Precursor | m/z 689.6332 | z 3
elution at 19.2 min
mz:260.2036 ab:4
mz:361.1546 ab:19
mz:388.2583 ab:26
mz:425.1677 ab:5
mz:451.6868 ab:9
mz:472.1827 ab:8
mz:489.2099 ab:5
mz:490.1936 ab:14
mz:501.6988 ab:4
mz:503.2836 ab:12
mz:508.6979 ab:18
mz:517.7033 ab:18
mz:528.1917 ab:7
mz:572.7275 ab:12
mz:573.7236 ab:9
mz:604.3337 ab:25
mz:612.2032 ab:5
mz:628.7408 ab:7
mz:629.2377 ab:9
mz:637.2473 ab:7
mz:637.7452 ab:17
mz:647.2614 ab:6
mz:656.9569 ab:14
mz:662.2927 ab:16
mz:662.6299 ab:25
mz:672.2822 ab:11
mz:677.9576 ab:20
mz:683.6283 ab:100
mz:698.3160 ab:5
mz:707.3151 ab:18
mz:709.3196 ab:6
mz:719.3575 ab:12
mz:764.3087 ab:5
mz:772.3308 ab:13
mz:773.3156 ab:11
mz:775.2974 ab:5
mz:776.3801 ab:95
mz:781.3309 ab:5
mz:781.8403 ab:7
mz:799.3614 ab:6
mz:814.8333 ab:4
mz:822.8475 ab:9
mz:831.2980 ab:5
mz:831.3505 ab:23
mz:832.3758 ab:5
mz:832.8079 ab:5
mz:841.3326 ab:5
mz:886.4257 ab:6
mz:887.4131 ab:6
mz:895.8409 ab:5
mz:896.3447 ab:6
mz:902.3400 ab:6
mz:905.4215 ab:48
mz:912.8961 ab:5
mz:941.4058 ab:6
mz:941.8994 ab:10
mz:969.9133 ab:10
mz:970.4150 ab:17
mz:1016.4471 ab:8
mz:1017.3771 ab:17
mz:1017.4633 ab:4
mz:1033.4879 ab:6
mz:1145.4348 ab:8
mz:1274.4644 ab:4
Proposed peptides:
1) QGGYTM[Oxidation]HQDQEGDTDAGLK (0.99)
PTMs: oxidation on M6; Chemical formula: C83H127N25O35S; Monoisotopic mass: 2065.8647 Da; Precursor mass error: +6.3 ppm; Explained intensity: 73%; Protein: Microtubule-associated protein tau (MAPT, P10636); Residues: 26-44; Protein's organism: Homo sapiens; Precursor neutral mass: 2065.878 Da; Specificity: one end was not made by the enzyme
Peak annotations:
388.2583  y4+
503.2836  y5+
604.3337  y6+
719.3575  y7+
776.3801  y8+
905.4215  y9+
1033.4879  y10+
707.3151  y13++
831.3505  y15++
912.8961  y16++
941.4058  y17++
969.9133  y18++
517.7033  b9++
887.4131  y9-H2O+
1016.4471  y10-NH3+
698.3160  y13-H2O++
772.3308  y14-NH3++
799.3614  y15-CH4SO++
822.8475  y15-NH3++
489.2099  b5-H2O+
490.1936  b5-NH3+
773.3156  b7-H2O+
902.3400  b8-NH3+
1017.3771  b9-NH3+
508.6979  b9-H2O++
1145.4348  b10-NH3+
572.7275  b10-H2O++
1274.4644  b11-NH3+
637.2473  b11-H2O++
637.7452  b11-NH3++
831.2980  b15-H2O++
895.8409  b17-NH3++
683.6283  prec-H2O+++
528.1917  M[Oxidation]HQD internal
896.3447  b17-NH3++ M+1
941.8994  y17++ M+1
970.4150  y18++ M+1

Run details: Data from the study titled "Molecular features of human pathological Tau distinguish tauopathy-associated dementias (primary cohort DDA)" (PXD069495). Species sampled: Homo sapiens. Sample conditions: material: cerebral cortex; clinical group: Alzheimer disease; extract: sarkosyl-insoluble fraction. The digest was prepared with trypsin. Instrument = timsTOF Pro.